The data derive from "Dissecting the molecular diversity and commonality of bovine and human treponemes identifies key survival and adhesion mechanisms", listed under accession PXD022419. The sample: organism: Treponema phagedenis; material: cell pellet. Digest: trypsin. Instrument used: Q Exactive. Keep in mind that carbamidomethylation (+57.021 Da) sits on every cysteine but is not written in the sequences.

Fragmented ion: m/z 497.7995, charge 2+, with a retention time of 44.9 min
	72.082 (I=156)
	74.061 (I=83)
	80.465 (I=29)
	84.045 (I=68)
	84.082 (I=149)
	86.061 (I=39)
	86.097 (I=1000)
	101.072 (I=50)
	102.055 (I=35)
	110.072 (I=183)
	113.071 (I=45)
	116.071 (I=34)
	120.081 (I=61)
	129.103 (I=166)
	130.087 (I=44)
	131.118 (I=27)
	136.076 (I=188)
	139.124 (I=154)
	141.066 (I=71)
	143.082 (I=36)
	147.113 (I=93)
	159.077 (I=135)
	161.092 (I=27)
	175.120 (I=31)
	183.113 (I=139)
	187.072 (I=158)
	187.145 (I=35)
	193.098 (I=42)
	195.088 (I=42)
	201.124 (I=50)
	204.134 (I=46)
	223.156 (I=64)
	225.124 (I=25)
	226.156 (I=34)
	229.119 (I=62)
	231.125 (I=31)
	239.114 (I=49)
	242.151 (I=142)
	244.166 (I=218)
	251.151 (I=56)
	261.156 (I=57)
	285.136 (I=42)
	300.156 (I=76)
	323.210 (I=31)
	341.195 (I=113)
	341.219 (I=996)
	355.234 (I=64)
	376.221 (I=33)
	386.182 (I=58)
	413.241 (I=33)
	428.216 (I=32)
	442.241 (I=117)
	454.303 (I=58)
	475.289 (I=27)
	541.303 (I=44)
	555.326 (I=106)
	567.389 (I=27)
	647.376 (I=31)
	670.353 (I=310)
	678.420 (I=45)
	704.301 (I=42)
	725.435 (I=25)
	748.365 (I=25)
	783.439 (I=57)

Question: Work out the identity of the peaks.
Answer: y1 147.113 | y2 244.166 | y3 341.219 | y4 454.303 | y5 567.389 | b2 187.072 | b3 300.156 | b4 428.216 | b5 541.303 | y1-H2O 129.103 | y1-NH3 130.087 | y2-H2O 226.156 | y3-H2O 323.210 | y6-NH3 678.420 | a2 159.077 | LQ internal 242.151 | LQL internal 355.234 | Imm-E-H2O 84.045 | Imm-K-NH3 84.082 | Imm-L/I 86.097 | Imm-Q 101.072 | Imm-E 102.055

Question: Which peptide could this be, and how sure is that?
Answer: GELQLIPPK
Confidence: 99%